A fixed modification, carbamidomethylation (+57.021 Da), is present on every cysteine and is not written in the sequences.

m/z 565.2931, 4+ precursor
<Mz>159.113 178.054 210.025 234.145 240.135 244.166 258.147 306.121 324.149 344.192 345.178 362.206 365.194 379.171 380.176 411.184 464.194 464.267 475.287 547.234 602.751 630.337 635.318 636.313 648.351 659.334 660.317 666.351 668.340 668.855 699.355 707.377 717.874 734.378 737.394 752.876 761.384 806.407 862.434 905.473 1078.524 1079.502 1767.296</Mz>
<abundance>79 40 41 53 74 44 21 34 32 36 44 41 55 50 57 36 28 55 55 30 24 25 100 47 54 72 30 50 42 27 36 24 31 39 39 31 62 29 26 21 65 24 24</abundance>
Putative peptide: AGVHVTTASVEKSEQVCLQSK
Probability: 99%
Next best: n/a
PTMs: only the fixed ones | Monoisotopic mass: 2257.1372 Da | Explained intensity: 60% | Bonds covered: 13 of 20 | Observed mass: 2257.143 Da | Stretches of unproven order: A1-H4, E11-K12, S13-E14, S20-K21
Peak assignments:
234.145 y2
240.135 int. EK-H2O
258.147 int. EK
344.192 y3-H2O
345.178 y3-NH3
362.206 y3
365.194 b4
464.267 b5
475.287 y4
635.318 y5
648.351 b7-H2O
659.334 y11-H2O++
666.351 b7
668.340 y11++
717.874 y12++
734.378 y6
737.394 b8
752.876 y13-NH3++
761.384 y13++
806.407 b9-H2O
862.434 y7
905.473 b10-H2O
1078.524 y9

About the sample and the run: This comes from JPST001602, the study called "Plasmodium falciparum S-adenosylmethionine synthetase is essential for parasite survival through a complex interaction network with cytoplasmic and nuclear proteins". Experimental condition: organism: Plasmodium falciparum; strain: NF54; extract: streptavidin pull-down of biotinylated proteins; method: nanoLC-MS/MS Orbitrap Exploris 480 DDA positive mode. The proteins had been digested by trypsin. Spectra were acquired by HCD fragmentation.